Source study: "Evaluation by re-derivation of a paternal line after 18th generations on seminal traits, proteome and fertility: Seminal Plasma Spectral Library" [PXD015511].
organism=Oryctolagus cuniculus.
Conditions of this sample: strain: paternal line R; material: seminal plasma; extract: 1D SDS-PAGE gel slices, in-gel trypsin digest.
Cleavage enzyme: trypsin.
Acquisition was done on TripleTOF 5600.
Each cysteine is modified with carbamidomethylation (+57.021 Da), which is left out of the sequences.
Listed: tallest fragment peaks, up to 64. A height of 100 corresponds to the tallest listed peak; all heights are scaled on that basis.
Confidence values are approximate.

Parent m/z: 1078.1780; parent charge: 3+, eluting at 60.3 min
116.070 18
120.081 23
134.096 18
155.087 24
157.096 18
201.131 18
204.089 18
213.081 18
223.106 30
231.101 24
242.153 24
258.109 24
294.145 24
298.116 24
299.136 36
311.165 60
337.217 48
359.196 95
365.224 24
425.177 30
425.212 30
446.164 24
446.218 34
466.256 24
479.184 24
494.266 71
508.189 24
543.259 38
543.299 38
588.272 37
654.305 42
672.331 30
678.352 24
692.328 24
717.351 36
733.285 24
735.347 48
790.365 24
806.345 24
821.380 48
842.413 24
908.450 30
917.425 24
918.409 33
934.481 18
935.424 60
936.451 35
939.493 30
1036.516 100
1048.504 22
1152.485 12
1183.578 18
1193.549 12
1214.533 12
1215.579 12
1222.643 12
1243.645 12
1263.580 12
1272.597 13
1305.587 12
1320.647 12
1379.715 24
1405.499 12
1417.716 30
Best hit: NPVNYFAEIEQLAFDPSNM(ox)PPGIEPSPDK (prob. 0.90)
Elemental formula: C145H214N34O48S
Calculated monoisotopic mass: 3231.5070 Da
Precursor error: +1.6 ppm
Bonds covered: 14 of 28
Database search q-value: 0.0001
Taxon: Oryctolagus cuniculus
Observed mass: 3231.512 Da
Fragment ions: [(359.196, "y3"), (446.218, "y4"), (672.331, "y6"), (842.413, "y8"), (939.493, "y9"), (1036.516, "y10"), (1183.578, "y11"), (311.165, "b3"), (425.212, "b4"), (588.272, "b5"), (735.347, "b6"), (935.424, "b8"), (1048.504, "b9"), (1305.587, "b11"), (654.305, "y6-H2O"), (790.365, "y15-NH3 2+"), (294.145, "b3-NH3"), (917.425, "b8-H2O"), (918.409, "b8-NH3"), (299.136, "PSN internal"), (425.177, "NYF internal"), (120.081, "Imm-F")]